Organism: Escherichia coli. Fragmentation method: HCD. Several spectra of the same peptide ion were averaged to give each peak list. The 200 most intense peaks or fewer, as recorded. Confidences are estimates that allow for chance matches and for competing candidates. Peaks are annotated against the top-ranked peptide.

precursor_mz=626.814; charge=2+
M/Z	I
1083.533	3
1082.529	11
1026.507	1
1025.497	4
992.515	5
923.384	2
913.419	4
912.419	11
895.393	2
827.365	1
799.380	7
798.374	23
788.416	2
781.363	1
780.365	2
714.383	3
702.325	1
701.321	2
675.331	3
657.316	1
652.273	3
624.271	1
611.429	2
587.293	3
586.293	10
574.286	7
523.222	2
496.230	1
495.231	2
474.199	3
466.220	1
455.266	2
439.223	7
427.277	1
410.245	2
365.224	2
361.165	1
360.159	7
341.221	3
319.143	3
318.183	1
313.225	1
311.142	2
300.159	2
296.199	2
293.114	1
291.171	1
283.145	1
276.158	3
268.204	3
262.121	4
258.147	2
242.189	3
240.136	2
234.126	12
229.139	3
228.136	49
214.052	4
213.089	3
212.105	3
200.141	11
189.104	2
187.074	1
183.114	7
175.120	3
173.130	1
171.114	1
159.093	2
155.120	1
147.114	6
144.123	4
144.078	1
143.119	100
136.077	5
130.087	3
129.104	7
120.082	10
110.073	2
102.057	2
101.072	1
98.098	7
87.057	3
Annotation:
| m/z | ion |
|---|---|
| 147.114 | y1 |
| 276.158 | y2 |
| 439.223 | y3 |
| 586.293 | y4 |
| 701.321 | y5 |
| 798.374 | y6 |
| 912.419 | y7 |
| 1025.497 | y8 |
| 1082.529 | y9 |
| 171.114 | b1 |
| 228.136 | b2 |
| 341.221 | b3 |
| 455.266 | b4 |
| 129.104 | y1-H2O |
| 130.087 | y1-NH3 |
| 258.147 | y2-H2O |
| 780.365 | y6-H2O |
| 895.393 | y7-NH3 |
| 143.119 | a1 |
| 200.141 | a2 |
| 313.225 | a3 |
| 427.277 | a4 |
| 212.105 | NP internal |
| 213.089 | PD internal |
| 283.145 | FY-CO internal |
| 293.114 | YE internal |
| 311.142 | FY internal |
| 360.159 | PDF internal |
| 474.199 | NPDF internal |
| 523.222 | PDFY internal |
| 652.273 | PDFYE internal |
| 87.057 | N immonium |
| 102.057 | E immonium |
| 120.082 | F immonium |
| 136.077 | Y immonium |
| 144.123 | a1 13C |
| 229.139 | b2 13C |
| 361.165 | PDF internal 13C |
| 587.293 | y4 13C |
| 702.325 | y5 13C |
| 781.363 | y6-H2O 13C |
| 799.380 | y6 13C |
| 913.419 | y7 13C |
| 1026.507 | y8 13C |
| 1083.533 | y9 13C |
Putative peptide: [Carbamidomethyl]-LGINPDFYEK, probability 0.99
Mods: carbamidomethylation on the N-terminus
Elemental formula: C58H85N13O18
Theoretical neutral mass: 1251.6136 Da
Bond coverage: 9 of 9
From protein: Lon protease (lon, P0A9M0)
Stretches of unproven order: none